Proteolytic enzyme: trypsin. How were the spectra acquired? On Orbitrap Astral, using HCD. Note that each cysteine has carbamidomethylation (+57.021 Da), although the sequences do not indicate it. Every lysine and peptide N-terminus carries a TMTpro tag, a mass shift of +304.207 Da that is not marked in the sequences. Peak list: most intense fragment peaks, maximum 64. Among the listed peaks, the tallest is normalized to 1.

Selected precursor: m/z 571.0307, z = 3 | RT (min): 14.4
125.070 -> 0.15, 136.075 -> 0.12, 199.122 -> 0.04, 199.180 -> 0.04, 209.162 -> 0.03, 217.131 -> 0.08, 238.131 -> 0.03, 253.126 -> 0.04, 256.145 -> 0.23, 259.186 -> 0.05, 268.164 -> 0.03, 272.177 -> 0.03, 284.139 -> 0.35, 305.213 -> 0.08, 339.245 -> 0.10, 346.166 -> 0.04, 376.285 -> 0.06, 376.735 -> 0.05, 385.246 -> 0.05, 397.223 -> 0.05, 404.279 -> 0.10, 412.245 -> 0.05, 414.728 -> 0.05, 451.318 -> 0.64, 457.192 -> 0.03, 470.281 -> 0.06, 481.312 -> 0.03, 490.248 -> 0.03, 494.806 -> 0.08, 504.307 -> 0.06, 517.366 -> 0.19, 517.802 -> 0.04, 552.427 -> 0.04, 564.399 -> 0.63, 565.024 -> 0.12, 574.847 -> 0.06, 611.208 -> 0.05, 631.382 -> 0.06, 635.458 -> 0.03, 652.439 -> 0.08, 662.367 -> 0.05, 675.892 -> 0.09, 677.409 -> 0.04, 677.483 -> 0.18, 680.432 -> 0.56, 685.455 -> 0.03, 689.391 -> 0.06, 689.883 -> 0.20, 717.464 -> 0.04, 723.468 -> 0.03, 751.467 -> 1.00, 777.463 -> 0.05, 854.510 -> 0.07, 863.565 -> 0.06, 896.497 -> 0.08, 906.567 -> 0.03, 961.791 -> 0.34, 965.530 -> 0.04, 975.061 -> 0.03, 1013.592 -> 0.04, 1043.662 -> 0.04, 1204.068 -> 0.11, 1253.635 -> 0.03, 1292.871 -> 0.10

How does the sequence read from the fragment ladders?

The precursor ion (m/z 571.0307, charge 3+) has a neutral mass of 1710.070 Da.

From the C-terminus, the y series, with water plus one proton (19.018) as its origin:
y1 451.318: +432.300 = K(+304.21)
y2 564.399: +113.081 = L/I
y3 677.483: +113.084 = L/I
y4 863.565: +186.082 = W
MH+ exceeds the last y ion by 847.51, corresponding to an open gap

b ladder as read from the N-terminus, with a proton (1.007) as the base:
b1 404.279: +403.272 = V with the terminal +304.21
b2 517.366: +113.087 = L/I
b3 680.432: +163.066 = Y
b4 751.467: +71.035 = A

The complement of y 863.565 lies 97.05 from b 751.467: P

We match the spectrum to VLYAPWLLK, calculated mass 1710.073 Da. Caveat: nothing in these steps tells L from I.

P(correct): 99%
What each peak is: y1 = 451.318, y2 = 564.399, y3 = 677.483, y3++ = 339.245, y4 = 863.565, b1 = 404.279, b2 = 517.366, b3 = 680.432, b4 = 751.467, a1 = 376.285, a3 = 652.439, a4 = 723.468, parent-H2O+++ = 565.024, PW-CO internal = 256.145, PW internal = 284.139, PWL internal = 397.223, Y immonium = 136.075, cleaved tag = 305.213